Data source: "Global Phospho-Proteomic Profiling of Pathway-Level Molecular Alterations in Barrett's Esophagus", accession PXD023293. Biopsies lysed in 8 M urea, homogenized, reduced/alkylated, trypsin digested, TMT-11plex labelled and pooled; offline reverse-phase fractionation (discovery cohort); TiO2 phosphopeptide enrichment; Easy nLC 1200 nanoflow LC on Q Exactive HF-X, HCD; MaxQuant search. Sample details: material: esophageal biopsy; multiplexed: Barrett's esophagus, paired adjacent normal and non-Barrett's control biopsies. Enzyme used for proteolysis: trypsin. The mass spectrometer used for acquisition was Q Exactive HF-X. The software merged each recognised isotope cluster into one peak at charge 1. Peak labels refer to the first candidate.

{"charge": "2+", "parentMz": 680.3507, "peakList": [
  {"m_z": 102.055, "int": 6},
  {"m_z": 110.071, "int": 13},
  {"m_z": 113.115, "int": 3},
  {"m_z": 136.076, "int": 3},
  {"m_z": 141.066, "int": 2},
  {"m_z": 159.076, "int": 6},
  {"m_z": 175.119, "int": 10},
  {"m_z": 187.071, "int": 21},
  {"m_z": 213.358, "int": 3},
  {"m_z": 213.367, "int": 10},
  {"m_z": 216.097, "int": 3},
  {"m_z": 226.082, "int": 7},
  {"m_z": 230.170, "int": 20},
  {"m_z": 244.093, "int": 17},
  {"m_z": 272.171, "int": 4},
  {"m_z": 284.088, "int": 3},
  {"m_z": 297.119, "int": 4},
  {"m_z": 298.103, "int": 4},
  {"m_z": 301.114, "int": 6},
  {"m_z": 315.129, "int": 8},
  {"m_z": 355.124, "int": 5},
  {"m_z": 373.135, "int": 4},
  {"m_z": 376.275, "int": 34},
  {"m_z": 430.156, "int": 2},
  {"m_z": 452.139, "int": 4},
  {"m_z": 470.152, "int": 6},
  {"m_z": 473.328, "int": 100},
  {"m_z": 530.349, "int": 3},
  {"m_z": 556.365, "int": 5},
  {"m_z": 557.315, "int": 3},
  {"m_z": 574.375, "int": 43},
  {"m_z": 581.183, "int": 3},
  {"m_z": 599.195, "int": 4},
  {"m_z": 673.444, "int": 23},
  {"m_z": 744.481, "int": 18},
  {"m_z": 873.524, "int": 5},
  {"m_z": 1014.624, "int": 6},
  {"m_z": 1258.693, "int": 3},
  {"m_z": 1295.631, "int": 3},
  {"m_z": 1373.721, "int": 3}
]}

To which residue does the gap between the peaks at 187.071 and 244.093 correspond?
Gap 57.022: glycine (G), residue mass 57.021.

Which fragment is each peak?
473.328 → y2
574.375 → y3
376.275 → y1
673.444 → y4
187.071 → b2
230.170 → intact tag
744.481 → y5
244.093 → b3
315.129 → int. NEA
226.082 → b3-H2O
470.152 → b5-NH3
102.055 → immonium E
301.114 → int. GEN
159.076 → a2
355.124 → b4-H2O
556.365 → y3-H2O
873.524 → y6
373.135 → b4
599.195 → b6-NH3
297.119 → int. NEA-H2O
216.097 → a3
430.156 → int. EGEN

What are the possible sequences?
GEGENEAVTPK[TMT6plex]
Assignment confidence: 99%